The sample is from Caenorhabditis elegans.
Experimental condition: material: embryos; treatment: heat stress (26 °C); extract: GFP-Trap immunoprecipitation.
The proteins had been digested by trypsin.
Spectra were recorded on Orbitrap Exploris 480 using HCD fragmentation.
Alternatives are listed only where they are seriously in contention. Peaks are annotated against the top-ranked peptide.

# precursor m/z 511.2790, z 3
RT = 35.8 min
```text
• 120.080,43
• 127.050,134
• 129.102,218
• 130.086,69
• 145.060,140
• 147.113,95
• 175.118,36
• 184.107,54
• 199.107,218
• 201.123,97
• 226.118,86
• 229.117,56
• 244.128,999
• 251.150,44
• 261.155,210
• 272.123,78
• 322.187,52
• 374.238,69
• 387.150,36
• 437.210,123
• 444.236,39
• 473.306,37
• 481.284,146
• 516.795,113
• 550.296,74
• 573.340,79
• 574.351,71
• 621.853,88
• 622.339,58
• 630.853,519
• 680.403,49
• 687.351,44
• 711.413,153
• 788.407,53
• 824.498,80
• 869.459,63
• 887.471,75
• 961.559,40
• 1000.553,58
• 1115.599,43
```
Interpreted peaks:
* 147.113 = y1
* 261.155 = y2
* 374.238 = y3
* 473.306 = y4
* 574.351 = y5
* 711.413 = y6
* 824.498 = y7
* 961.559 = y8
* 481.284 = y8 2+
* 516.795 = y9 2+
* 573.340 = y10 2+
* 630.853 = y11 2+
* 272.123 = b2
* 387.150 = b3
* 129.102 = y1-H2O
* 130.086 = y1-NH3
* 621.853 = y11-H2O 2+
* 622.339 = y11-NH3 2+
* 145.060 = a1
* 244.128 = a2
* 201.123 = internal TV
* 229.117 = internal DL
* 251.150 = internal HI
* 322.187 = internal LAH
* 437.210 = internal DLAH
Interpretation: D(+57.02)VDLAHIHTVINK
Conf.: toss-up
Alternative assignments: (+57.02)-DVDLAHIHTVINK [long shot]
Measured neutral mass: 1530.815 Da